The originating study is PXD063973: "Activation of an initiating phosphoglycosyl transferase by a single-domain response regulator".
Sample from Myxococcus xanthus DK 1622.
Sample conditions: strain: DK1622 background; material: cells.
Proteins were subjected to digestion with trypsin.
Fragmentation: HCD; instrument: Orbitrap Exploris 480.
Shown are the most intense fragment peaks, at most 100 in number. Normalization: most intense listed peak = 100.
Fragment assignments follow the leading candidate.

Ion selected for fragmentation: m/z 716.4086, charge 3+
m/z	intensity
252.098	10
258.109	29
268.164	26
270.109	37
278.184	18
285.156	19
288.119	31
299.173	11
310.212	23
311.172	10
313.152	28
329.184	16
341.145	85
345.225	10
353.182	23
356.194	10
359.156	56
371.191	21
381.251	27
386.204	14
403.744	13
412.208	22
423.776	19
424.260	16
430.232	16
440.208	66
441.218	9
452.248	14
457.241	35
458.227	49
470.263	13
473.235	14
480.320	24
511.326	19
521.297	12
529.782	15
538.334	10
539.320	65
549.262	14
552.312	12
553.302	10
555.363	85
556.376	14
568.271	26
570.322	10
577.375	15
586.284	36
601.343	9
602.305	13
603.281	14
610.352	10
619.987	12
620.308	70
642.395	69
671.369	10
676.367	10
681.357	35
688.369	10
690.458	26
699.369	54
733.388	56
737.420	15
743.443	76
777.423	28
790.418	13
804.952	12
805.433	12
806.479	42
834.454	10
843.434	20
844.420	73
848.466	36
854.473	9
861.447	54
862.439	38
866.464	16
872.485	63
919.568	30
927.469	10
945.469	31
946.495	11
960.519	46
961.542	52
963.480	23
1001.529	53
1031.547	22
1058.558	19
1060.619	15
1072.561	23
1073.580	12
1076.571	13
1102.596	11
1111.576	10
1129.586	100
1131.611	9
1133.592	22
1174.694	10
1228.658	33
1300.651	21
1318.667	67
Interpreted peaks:
345.225,y3+
555.363,y5+
278.184,y5++
642.395,y6+
743.443,y7+
872.485,y8+
1001.529,y9+
1072.561,y10+
1129.586,y11+
1228.658,y12+
671.369,y13++
804.952,y16++
539.320,b6+
806.479,b9+
919.568,b10+
538.334,y5-NH3+
1111.576,y11-H2O+
511.326,a6+
268.164,internal-PVA
310.212,internal-PIV
381.251,internal-APIV
480.320,internal-PVAIV
577.375,internal-PIVPVA
Assignment: TGAPIVPVAIVGAEETSPLLGR
Match confidence: confident, 99%
Next best: none in contention
Formula: C96H163N25O30
Intensity explained: 31%
Protein match: Acyltransferase (MXAN_4028, Q1D566)
Measured neutral mass: 2146.204 Da
Likely interfering peptide: EQLVLAGLDAFVR, 2+, precursor 715.91. Ions: b2+ 258.109, b3+ 371.191, b4+ 470.263, y7+ 777.423, y8+ 848.466, y9+ 961.542, y10+ 1060.619